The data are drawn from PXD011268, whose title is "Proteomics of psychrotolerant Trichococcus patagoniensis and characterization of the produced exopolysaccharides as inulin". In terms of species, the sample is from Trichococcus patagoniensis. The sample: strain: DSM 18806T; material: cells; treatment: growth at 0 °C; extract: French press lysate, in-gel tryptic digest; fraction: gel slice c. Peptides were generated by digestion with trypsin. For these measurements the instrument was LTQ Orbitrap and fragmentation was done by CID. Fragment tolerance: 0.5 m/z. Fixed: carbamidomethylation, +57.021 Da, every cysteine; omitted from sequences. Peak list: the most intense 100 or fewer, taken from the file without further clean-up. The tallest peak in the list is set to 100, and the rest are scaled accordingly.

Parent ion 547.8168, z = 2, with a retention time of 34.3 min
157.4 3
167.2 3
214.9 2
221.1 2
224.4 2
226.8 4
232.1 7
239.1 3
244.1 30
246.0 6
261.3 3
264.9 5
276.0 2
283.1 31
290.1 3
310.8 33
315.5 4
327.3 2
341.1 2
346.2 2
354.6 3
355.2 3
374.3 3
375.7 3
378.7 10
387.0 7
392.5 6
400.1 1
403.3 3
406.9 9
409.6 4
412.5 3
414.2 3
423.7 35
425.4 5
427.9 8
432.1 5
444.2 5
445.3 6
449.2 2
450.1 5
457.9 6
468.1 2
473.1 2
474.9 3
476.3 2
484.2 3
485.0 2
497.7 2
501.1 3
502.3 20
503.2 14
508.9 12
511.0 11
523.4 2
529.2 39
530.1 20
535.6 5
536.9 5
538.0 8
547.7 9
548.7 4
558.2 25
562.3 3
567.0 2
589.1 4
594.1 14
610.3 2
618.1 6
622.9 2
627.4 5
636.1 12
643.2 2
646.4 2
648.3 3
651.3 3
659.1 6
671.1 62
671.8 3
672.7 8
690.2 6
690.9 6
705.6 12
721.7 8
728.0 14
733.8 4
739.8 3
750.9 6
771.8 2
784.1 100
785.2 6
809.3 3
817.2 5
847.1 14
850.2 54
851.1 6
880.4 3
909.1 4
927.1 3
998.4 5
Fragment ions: a2 (283.1); b2 (310.8); b3-NH3 (406.9); b3 (423.7); b4 (536.9); y5 (558.2); y6 (671.1); y7 (784.1); y7 isotope (785.2); b7 (847.1)
Putative peptide: YFIINPVTK
Confidence: 0.85
Modified residues: none
Chemical formula: C54H83N11O13
Matched intensity: 36%
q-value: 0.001
Protein's organism: Trichococcus patagoniensis
Measured neutral mass: 1093.619 Da